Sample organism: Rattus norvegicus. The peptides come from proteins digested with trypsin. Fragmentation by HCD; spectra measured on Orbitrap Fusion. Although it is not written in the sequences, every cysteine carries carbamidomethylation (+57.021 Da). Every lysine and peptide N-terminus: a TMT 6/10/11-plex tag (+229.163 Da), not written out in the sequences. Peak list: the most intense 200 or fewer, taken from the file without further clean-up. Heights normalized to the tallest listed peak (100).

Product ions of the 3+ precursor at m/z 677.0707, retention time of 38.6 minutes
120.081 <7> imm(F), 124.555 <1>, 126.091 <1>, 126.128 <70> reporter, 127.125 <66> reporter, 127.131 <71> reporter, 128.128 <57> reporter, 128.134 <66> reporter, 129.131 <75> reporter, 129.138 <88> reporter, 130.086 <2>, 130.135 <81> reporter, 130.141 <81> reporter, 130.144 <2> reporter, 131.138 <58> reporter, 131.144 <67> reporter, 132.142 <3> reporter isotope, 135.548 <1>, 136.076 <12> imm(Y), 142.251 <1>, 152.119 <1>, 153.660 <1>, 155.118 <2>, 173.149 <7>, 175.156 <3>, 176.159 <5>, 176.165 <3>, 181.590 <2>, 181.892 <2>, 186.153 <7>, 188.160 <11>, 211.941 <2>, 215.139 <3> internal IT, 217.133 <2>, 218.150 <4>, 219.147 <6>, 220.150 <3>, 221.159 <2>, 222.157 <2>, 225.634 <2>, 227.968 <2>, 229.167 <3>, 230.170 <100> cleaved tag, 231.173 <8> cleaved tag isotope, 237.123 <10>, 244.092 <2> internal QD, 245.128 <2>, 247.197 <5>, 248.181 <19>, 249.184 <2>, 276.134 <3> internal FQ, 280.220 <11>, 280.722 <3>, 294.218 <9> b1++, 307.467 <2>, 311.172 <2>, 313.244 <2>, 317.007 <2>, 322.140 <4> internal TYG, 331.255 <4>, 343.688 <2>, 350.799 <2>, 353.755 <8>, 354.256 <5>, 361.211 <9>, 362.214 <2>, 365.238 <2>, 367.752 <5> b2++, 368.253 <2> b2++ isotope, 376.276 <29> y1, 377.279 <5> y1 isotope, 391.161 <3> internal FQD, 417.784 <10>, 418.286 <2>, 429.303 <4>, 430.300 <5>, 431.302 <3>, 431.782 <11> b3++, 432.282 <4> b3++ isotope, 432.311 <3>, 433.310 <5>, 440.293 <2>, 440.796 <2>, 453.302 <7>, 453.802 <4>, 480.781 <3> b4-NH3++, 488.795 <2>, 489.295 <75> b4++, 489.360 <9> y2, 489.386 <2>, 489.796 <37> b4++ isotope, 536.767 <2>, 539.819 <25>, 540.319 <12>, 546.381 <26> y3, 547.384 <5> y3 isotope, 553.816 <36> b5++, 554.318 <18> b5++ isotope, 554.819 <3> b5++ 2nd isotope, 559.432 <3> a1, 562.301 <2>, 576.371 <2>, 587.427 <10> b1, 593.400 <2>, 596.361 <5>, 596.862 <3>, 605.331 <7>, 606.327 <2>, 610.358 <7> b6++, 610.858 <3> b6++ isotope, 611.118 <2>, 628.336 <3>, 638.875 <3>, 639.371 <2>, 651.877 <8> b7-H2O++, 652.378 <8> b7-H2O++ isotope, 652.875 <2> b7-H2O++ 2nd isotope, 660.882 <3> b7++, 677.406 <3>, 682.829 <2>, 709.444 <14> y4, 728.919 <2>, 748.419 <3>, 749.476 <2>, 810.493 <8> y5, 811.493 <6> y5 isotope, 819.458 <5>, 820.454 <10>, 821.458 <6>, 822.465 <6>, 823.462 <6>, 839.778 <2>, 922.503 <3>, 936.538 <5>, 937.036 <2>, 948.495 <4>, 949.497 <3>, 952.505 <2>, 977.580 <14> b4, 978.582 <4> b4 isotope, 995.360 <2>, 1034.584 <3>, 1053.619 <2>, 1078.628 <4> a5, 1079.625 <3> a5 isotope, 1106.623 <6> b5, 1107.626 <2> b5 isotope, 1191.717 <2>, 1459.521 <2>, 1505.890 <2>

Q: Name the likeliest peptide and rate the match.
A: KFQDEITYGLK (high)

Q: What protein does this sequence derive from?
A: Protein bassoon (Bsn, O88778), residues 3398 to 3408.

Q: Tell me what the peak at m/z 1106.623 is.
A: The peak at m/z 1106.623 is b5: the first 5 residues (KFQDE), charge 1+.

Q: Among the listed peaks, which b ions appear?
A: b1, b2, b3, b4, b5, b6 and b7.